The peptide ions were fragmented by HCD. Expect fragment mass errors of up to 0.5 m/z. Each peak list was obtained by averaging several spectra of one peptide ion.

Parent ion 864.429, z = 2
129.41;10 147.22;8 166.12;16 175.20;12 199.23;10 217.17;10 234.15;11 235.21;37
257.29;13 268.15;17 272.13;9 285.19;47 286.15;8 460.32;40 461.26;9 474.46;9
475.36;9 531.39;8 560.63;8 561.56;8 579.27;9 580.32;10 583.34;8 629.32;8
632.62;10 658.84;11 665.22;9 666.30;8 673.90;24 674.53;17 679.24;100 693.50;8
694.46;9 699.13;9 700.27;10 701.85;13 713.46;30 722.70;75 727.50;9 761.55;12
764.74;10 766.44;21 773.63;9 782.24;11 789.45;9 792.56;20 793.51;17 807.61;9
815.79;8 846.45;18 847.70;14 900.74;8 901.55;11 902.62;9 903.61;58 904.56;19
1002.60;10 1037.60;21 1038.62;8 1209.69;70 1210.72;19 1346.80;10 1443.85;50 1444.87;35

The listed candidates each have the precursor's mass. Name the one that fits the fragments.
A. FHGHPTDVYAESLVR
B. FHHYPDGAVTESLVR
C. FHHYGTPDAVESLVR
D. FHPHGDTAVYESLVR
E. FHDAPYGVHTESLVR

D

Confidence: secure
Marked peaks: 722.70 y13²⁺, 1209.69 y11, 1443.85 y13, 285.19 b2, 1444.87 y13+i, 713.46 y13-H2O²⁺, 673.90 y12²⁺, 1037.60 y9, 766.44 y6, 792.56 b7, 1210.72 y11+i, 257.29 a2 or y2-NH3, 175.20 y1, 1346.80 y12, 474.46 y4, 1038.62 y9+i